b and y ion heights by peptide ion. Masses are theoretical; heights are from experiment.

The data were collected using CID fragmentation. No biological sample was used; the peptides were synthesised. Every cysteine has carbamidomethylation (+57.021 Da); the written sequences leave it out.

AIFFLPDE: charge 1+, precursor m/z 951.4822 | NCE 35
332.197=70 b3
360.140=110 y3
473.224=70 y4
479.265=400 b4
592.349=999 b5
620.293=60 y5
689.402=30 b6
767.361=70 y6
804.429=20 b7

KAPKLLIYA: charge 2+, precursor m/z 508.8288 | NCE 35
200.139=130 b2
253.118=529 y2
269.689=10 b5^2
297.192=30 b3
326.231=40 b6^2
360.736=30 y6^2
366.202=90 y3
382.773=80 b7^2
409.263=130 y7^2
425.287=30 b4
444.781=20 y8^2
464.305=509 b8^2
479.286=130 y4
538.371=70 b5
592.370=100 y5
651.455=230 b6
720.465=30 y6
764.539=889 b7
817.518=999 y7
888.555=509 y8
927.603=30 b8

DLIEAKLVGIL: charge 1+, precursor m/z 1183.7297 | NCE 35
471.245=20 b4
514.360=20 y5
542.282=100 b5
642.455=20 y6
670.377=60 b6
713.492=30 y7
783.461=260 b7
842.535=20 y8
882.529=579 b8
939.551=130 b9
1052.635=999 b10
1068.703=40 y10

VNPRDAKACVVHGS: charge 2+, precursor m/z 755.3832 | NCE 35
300.130=100 y3
399.199=40 y4
467.272=30 b4
498.267=20 y5
582.299=80 b5
605.822=20 b11^2
648.828=160 y12^2
653.337=40 b6
658.298=50 y6
674.351=999 b12^2
702.862=290 b13^2
705.849=20 y13^2
729.335=70 y7
781.432=70 b7
852.469=30 b8
857.430=10 y8
928.467=50 y9
1012.499=20 b9
1043.494=20 y10
1111.568=110 b10
1210.636=330 b11
1296.648=10 y12

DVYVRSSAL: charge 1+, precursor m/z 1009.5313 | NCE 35
378.166=40 b3
477.234=20 b4
533.304=20 y5
632.373=20 y6
633.336=90 b5
720.367=20 b6
795.436=40 y7
807.400=30 b7
878.437=70 b8
894.504=999 y8

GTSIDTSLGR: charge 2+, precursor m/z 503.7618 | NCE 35
159.076=40 b2
175.119=20 y1
232.140=160 y2
246.108=20 b3
345.224=150 y3
359.193=130 b4
424.727=310 y8^2
432.257=280 y4
474.219=140 b5
475.251=40 y9^2
533.304=360 y5
575.267=80 b6
648.331=999 y6
662.299=70 b7
761.415=220 y7
775.383=70 b8
832.405=20 b9
848.447=360 y8

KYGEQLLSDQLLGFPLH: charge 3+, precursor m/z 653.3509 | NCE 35
269.161=10 y2
342.197=40 y6^2
366.214=270 y3
398.739=10 y7^2
462.769=10 y8^2
478.230=40 b4
513.282=260 y4
517.761=20 b9^2
563.798=10 y10^2
570.303=999 y5
581.791=60 b10^2
606.288=30 b5
620.340=30 y11^2
638.333=140 b11^2
676.882=10 y12^2
683.388=490 y6
694.875=280 b12^2
719.372=80 b6
723.385=210 b13^2
740.912=50 y13^2
796.920=599 b14^2
832.456=80 b7
833.944=40 y15^2
901.988=20 b16^2
919.488=20 b8
924.530=10 y8
1034.515=40 b9
1039.557=10 y9
1126.589=20 y10
1162.574=30 b10
1275.658=30 b11

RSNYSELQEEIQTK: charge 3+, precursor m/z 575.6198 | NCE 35
244.140=32 b2
248.160=234 y2
261.127=11 b4^2
304.643=64 b5^2
358.183=117 b3
369.164=117 b6^2
374.198=74 y6^2
376.219=351 y3
425.706=478 b7^2
438.227=383 y7^2
489.303=786 y4
494.769=287 y8^2
521.247=128 b4
554.257=999 b9^2
559.290=138 y9^2
602.806=21 y10^2
608.279=64 b5
618.346=882 y5
675.320=680 b11^2
684.338=21 y11^2
737.321=914 b6
739.350=935 b12^2
741.360=42 y12^2
747.388=850 y6
784.876=21 y13^2
789.873=691 b13^2
850.405=330 b7
875.447=383 y7
978.464=128 b8
988.531=21 y8
1236.549=42 b10

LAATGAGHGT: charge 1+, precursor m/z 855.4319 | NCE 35
314.146=90 y3
371.167=100 y4
442.204=30 y5
485.272=20 b6
499.226=190 y6
600.274=390 y7
671.311=300 y8
679.352=999 b8
736.374=679 b9
742.348=70 y9

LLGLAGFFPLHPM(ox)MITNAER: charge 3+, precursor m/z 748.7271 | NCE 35
227.175=20 b2
284.197=60 b3
352.190=10 y6^2
397.281=30 b4
468.318=70 b5
525.340=20 b6
539.755=30 y9^2
608.284=20 y10^2
664.826=10 y11^2
672.408=50 b7
703.373=20 y6
705.884=10 b13^2
713.352=250 y12^2
786.887=200 y13^2
819.476=30 b8
860.421=210 y14^2
888.932=539 y15^2
916.529=20 b9
924.450=999 y16^2
981.449=70 y8
1009.503=569 y18^2
1066.045=10 y19^2
1078.502=40 y9
1166.672=10 b11

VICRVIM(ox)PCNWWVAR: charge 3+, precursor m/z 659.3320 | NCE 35
213.160=40 b2
246.156=30 y2
314.684=10 b5^2
345.224=70 y3
359.195=10 y5^2
371.226=30 b6^2
373.190=20 b3
416.217=30 y6^2
444.743=470 b7^2
493.270=10 b8^2
529.292=60 b4
531.304=230 y4
544.758=899 y8^2
573.285=80 b9^2
618.276=480 y9^2
628.360=150 b5
630.307=110 b10^2
674.818=30 y10^2
717.383=100 y5
723.346=230 b11^2
724.352=110 y11^2
741.444=330 b6
802.403=120 y12^2
816.386=150 b12^2
831.426=110 y6
865.920=90 b13^2
882.418=999 y13^2
888.479=500 b7
901.439=70 b14^2
938.960=20 y14^2
991.457=20 y7
1088.509=599 y8
1235.545=40 y9

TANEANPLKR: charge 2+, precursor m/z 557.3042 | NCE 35
173.092=40 b2
175.119=90 y1
287.135=40 b3
303.214=50 y2
349.719=40 y6^2
414.240=40 y7^2
416.298=90 y3
470.248=50 b9^2
471.262=999 y8^2
487.215=40 b5
506.780=220 y9^2
513.351=460 y4
601.258=50 b6
627.394=410 y5
698.431=569 y6
811.394=20 b8
827.473=180 y7
939.489=50 b9
941.516=190 y8

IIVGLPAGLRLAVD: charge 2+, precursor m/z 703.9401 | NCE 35
227.175=20 b2
233.113=20 y2
326.244=20 b3
383.265=130 b4
417.234=10 y4
456.269=50 y9^2
496.349=260 b5
552.369=20 b11^2
573.336=60 y5
587.887=170 b12^2
590.856=200 y12^2
637.421=120 b13^2
664.439=30 b7
686.420=20 y6
743.441=50 y7
814.478=20 y8
834.545=30 b9
911.531=999 y9
990.646=40 b10
1024.615=30 y10
1081.636=120 y11
1103.730=20 b11
1174.767=80 b12
1180.705=80 y12